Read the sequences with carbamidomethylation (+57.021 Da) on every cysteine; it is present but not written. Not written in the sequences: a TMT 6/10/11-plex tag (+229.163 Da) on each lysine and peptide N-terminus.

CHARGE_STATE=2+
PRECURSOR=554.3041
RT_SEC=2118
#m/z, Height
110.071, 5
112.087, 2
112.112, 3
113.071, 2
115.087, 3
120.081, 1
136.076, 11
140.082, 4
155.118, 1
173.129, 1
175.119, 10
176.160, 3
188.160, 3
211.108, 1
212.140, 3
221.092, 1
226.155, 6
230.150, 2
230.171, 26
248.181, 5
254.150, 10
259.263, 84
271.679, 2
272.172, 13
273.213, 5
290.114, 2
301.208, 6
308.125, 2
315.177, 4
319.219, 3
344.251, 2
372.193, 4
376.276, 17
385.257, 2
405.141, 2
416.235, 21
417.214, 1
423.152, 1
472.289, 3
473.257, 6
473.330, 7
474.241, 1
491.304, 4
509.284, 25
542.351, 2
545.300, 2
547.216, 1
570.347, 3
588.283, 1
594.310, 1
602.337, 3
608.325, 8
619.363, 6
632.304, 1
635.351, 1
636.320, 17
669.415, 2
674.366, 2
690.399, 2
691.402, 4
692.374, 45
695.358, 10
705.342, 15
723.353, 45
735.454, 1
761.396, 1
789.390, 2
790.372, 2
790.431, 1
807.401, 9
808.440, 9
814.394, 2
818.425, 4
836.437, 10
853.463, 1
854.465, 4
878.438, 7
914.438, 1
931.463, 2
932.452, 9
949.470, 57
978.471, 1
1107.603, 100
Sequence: AN(deam)GYSIPR (0.99)
Theoretical neutral mass: 1106.5923 Da | Precursor error: +1.2 ppm | Share of listed intensity explained: 55% | Backbone bonds with an ion: 7 of 7 | Protein match: Gamma-D-glutamyl-L-lysine dipeptidyl-peptidase (ykfC, O35010) | Precursor neutral mass: 1106.594 Da | Residues whose order the peaks leave open: none
Matched peaks:
- y1, 175.119
- y2, 272.172
- y3, 385.257
- y4, 472.289
- y5, 635.351
- y6, 692.374
- y7, 807.401
- b1, 301.208
- b2, 416.235
- b3, 473.257
- b4, 636.320
- b5, 723.353
- b6, 836.437
- y6-H2O, 674.366
- y7-H2O, 789.390
- y7-NH3, 790.372
- b5-H2O, 705.342
- b6-H2O, 818.425
- a1, 273.213
- a4, 608.325
- a5, 695.358
- a6, 808.440
- precursor-H2O++, 545.300
- precursor, 1107.603
- internal-GYS-H2O, 290.114
- internal-GYS, 308.125
- internal-N(deam)GYS, 423.152
- imm. R-NH3, 112.087
- imm. Y, 136.076
- tag ion, 230.171

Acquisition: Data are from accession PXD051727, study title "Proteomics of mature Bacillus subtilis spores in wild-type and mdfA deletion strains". Sample: Bacillus subtilis PY79. Conditions of this sample: strain: PY79; material: mature spores; extract: high pH reversed-phase peptide fraction; fraction: 2. The proteins underwent trypsin digestion. MS instrument: Orbitrap Fusion.